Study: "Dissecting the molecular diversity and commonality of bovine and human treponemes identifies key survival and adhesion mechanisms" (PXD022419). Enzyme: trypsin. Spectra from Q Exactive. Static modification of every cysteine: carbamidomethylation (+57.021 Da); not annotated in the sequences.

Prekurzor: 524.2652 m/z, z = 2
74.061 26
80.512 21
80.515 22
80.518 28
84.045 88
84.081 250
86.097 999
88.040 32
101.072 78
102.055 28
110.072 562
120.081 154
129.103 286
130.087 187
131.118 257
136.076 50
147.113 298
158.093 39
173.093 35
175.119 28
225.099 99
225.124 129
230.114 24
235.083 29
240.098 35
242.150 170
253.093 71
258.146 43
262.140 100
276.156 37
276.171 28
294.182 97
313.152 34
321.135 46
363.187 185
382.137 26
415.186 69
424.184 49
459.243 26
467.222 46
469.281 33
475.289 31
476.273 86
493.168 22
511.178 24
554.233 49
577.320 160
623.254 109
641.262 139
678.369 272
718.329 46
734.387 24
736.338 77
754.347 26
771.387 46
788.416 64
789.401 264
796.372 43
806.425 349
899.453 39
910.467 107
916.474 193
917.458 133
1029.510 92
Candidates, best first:
1. HSNTNSLFK | secure, 99%
PTMs: none
Fragment matches:
74.061 26 = immonium T
80.512 21 = ?
80.515 22 = ?
80.518 28 = ?
84.045 88 = ?
84.081 250 = immonium K-NH3
86.097 999 = immonium L/I
88.040 32 = ?
101.072 78 = ?
102.055 28 = ?
110.072 562 = immonium H
120.081 154 = immonium F
129.103 286 = y1-H2O
130.087 187 = y1-NH3
131.118 257 = ?
136.076 50 = ?
147.113 298 = y1
158.093 39 = ?
173.093 35 = ?
175.119 28 = ?
225.099 99 = b2
225.124 129 = ?
230.114 24 = ?
235.083 29 = ?
240.098 35 = ?
242.150 170 = ?
253.093 71 = ?
258.146 43 = ?
262.140 100 = ?
276.156 37 = ?
276.171 28 = y2-H2O
294.182 97 = y2
313.152 34 = ?
321.135 46 = b6++
363.187 185 = ?
382.137 26 = ?
415.186 69 = ?
424.184 49 = ?
459.243 26 = ?
467.222 46 = ?
469.281 33 = ?
475.289 31 = ?
476.273 86 = ?
493.168 22 = ?
511.178 24 = ?
554.233 49 = b5
577.320 160 = ?
623.254 109 = b6-H2O
641.262 139 = b6
678.369 272 = ?
718.329 46 = ?
734.387 24 = ?
736.338 77 = b7-H2O
754.347 26 = b7
771.387 46 = ?
788.416 64 = ?
789.401 264 = ?
796.372 43 = ?
806.425 349 = ?
899.453 39 = ?
910.467 107 = y8
916.474 193 = ?
917.458 133 = ?
1029.510 92 = ?
Probable co-eluting peptide: LQQTTLSEK (2+), giving 242.15: b2, 276.16: y2, 363.19: y3, 476.27: y4, 577.32: y5, 678.37: y6, 806.43: y7